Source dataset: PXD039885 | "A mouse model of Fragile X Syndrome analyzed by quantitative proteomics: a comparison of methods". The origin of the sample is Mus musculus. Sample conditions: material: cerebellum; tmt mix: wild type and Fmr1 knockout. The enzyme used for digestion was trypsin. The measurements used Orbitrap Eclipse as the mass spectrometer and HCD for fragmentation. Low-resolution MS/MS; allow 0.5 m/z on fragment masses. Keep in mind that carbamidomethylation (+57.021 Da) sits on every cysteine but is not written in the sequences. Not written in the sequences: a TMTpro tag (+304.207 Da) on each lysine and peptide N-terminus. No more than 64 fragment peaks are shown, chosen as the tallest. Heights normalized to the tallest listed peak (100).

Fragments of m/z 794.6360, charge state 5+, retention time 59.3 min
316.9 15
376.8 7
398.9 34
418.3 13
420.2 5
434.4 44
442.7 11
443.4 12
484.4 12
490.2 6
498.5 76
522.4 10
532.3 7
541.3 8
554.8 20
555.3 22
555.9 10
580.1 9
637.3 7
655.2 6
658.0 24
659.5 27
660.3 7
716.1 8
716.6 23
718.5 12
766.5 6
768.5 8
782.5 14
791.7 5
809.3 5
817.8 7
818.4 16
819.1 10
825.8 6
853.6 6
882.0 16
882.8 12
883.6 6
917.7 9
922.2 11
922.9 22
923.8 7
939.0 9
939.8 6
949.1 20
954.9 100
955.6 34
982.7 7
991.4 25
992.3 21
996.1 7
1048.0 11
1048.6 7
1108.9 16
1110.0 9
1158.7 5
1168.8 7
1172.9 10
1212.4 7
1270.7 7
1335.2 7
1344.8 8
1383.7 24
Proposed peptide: LIQHAQIPPEDSEIITNMAHLGVPIVTDSTLRR
Certainty: 99%
Alternatives: none in contention
Elemental formula: C168[13C]7H291N47[15N]2O53S | Monoisotopic mass: 3968.1478 Da | Error: -1.1 ppm | Explained intensity: 49% | Backbone bonds with an ion: 14 of 32 | Species: Mus musculus | Measured neutral mass: 3968.144 Da | Order not shown by the fragments: I2-Q3, P9-E10, S12-E13, T16-A19, H20-D28, S29-R33
Fragment annotation: 316.9 y_5^2+, 398.9 b_4^2+, 418.3 b_1, 434.4 b_5^2+, 498.5 b_6^2+, 554.8 b_7^2+, 659.5 b_3, 716.6 b_10^2+, 768.5 a_4, 782.5 y_14^2+, 882.0 b_13^2+, 922.2 y_25^3+, 954.9 y_26^3+, 991.4 y_18^2+, 1048.0 y_19^2+, 1108.9 b_7, 1110.0 b_7 iso1, 1212.4 y_22^2+